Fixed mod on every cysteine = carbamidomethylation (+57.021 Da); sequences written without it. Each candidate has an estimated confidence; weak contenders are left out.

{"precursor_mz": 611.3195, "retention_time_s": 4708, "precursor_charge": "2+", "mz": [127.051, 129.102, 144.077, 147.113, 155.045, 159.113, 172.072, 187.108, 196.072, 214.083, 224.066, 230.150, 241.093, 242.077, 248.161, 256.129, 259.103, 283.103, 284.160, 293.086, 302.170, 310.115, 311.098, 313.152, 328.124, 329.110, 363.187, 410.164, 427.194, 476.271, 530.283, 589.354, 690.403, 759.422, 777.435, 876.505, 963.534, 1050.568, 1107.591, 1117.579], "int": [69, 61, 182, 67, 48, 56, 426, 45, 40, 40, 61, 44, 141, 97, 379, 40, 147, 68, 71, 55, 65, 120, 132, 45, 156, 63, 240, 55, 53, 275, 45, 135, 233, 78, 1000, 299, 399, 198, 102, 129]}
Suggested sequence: NGSSVSTILDTK (99%)
Mods: none
Formula: C50H88N14O21
Precursor mass error: -0.3 ppm
Share of listed intensity explained: 85%
Bonds covered: 11 of 11
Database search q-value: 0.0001
Source protein: MICOS complex subunit MIC10 (MIC10, Q96VH5)
Location: 22-33
Protein's organism: Saccharomyces cerevisiae
Precursor neutral mass: 1220.624 Da
Fragment ions: 147.113 (y1), 248.161 (y2), 363.187 (y3), 476.271 (y4), 589.354 (y5), 690.403 (y6), 777.435 (y7), 876.505 (y8), 963.534 (y9), 1050.568 (y10), 1107.591 (y11), 172.072 (b2), 259.103 (b3), 129.102 (y1-H2O), 230.150 (y2-H2O), 759.422 (y7-H2O), 155.045 (b2-NH3), 241.093 (b3-H2O), 242.077 (b3-NH3), 328.124 (b4-H2O), 329.110 (b4-NH3), 427.194 (b5-H2O), 144.077 (a2), 159.113 (internal SV-CO), 187.108 (internal SV), 284.160 (internal STI-H2O), 302.170 (internal STI)

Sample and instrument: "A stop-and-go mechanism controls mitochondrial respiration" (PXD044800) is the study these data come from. The sample comes from Saccharomyces cerevisiae. Sample details: material: mitochondria. The protein sample was treated with trypsin for digestion. Run on Orbitrap Exploris 480.